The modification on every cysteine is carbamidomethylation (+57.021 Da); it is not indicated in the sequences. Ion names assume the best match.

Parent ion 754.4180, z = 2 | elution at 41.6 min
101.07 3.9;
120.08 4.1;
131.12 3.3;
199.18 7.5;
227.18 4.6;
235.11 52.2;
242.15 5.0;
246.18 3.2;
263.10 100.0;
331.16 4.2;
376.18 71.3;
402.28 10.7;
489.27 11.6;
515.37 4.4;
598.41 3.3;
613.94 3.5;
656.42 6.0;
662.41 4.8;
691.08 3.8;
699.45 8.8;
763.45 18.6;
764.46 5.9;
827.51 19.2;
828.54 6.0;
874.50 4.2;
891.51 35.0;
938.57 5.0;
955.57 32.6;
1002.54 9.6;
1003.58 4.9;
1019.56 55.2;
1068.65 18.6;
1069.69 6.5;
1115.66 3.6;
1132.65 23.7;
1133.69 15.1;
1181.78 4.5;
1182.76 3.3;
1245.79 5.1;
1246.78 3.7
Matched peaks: 101.07: imm. Q, 120.08: imm. F, 199.18: int. LL-CO, 227.18: int. LL, 235.11: a2, 242.15: int. LQ, 246.18: y2, 263.10: b2, 376.18: b3, 402.28: y3, 489.27: b4, 763.45: y6, 827.51: y7-CH4SO, 891.51: y7, 955.57: y8-CH4SO, 1002.54: y8-NH3, 1019.56: y8, 1068.65: y9-CH4SO, 1132.65: y9
Proposed sequence: DFLLQQTM(ox)LRVK (prob. 0.99)
Matched intensity: 82% | Protein match: Lactoylglutathione lyase (GLO1, Q04760) | Protein positions: 29-40 | Species: Homo sapiens | Measured neutral mass: 1506.821 Da | Order taken from the database: D1-F2, T7-L9, V11-K12

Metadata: organism=Homo sapiens. Enzymatic digestion was performed using trypsin. Tandem mass spectra were obtained by HCD.